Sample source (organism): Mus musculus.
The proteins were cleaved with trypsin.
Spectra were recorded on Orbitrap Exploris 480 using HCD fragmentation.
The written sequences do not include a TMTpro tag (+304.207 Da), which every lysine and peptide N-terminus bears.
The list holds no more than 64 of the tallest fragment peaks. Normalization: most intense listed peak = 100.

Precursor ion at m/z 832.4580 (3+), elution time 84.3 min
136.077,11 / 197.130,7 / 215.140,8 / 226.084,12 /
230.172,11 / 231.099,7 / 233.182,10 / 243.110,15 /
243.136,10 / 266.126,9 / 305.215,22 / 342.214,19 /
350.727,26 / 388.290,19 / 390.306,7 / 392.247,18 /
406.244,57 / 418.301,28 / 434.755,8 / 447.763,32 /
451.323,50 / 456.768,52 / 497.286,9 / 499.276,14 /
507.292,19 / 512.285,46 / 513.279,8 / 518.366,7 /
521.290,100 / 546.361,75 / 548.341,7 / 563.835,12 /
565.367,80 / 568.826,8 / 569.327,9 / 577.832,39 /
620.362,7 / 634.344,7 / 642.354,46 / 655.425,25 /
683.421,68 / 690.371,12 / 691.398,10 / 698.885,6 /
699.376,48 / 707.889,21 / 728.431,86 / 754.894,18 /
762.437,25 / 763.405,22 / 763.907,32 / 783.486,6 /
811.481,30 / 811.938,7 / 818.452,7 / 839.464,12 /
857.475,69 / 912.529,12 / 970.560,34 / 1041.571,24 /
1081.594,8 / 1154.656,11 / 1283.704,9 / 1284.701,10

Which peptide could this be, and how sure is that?
LQHQTELENQLEYNK (high)

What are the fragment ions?
136.077  imm. Y
215.140  int EL-CO
231.099  int TE
243.110  int NQ
243.136  int EL
266.126  int QH
305.215  tag ion
342.214  b3²⁺
390.306  a1
406.244  b4²⁺
418.301  b1
447.763  b5-H2O²⁺
451.323  y1
456.768  b5²⁺
512.285  b6-H2O²⁺
518.366  a2
521.290  b6²⁺
546.361  b2
548.341  y2-NH3
565.367  y2
568.826  b7-H2O²⁺
569.327  b7-H2O²⁺+i
577.832  b7²⁺
642.354  b8²⁺
655.425  a3
683.421  b3
690.371  b9-H2O²⁺
699.376  b9²⁺
728.431  y3
754.894  b10-NH3²⁺
763.405  b10²⁺
763.907  b10²⁺+i
783.486  a4
811.481  b4
839.464  y4-H2O
857.475  y4
912.529  b5
970.560  y5
1041.571  b6
1081.594  y6-NH3
1154.656  b7
1283.704  b8
1284.701  b8+i

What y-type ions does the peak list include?
y1, y2, y3, y4 and y5.

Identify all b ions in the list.
b1, b2, b3, b4, b5, b6, b7, b8, b9 and b10.

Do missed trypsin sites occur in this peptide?
No missed sites.

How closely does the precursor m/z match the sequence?
Theoretical m/z = 832.4510, thus error = +8.4 ppm.